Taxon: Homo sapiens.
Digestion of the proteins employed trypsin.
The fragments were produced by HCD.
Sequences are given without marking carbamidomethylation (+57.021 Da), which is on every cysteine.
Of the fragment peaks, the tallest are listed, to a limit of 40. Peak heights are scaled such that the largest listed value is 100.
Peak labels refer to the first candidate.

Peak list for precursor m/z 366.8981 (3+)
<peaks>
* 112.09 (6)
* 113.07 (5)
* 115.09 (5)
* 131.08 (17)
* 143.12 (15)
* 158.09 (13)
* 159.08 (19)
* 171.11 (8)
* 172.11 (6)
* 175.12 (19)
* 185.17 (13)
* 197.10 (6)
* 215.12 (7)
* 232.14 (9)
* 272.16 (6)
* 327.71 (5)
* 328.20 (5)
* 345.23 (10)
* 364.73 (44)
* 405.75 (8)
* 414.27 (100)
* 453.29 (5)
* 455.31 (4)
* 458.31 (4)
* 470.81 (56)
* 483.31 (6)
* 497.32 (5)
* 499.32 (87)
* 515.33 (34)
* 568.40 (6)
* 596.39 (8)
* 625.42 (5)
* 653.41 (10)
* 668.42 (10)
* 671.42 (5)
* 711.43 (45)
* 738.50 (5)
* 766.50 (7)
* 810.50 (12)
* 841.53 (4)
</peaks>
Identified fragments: 112.09 (imm R-NH3); 131.08 (a2); 143.12 (internal-GL-CO); 158.09 (y1-NH3); 159.08 (b2); 171.11 (internal-GL); 175.12 (y1); 215.12 (y2-NH3); 232.14 (y2); 272.16 (b3); 327.71 (y6-NH3^2); 328.20 (y3-NH3); 345.23 (y3); 364.73 (y7^2); 405.75 (y8-NH3^2); 414.27 (y8^2); 458.31 (y4); 470.81 (y9^2); 499.32 (y10^2); 515.33 (y5); 711.43 (y7-NH3); 810.50 (y8-NH3)
Matches:
#1 TGLVGRGLLGR - secure
Elemental formula: C47H87N17O13
Calculated mass: 1097.6669 Da
Cleavages seen: 9 of 10
Species: Homo sapiens
Precursor neutral mass: 1097.672 Da
Stretches of unproven order: G5-R6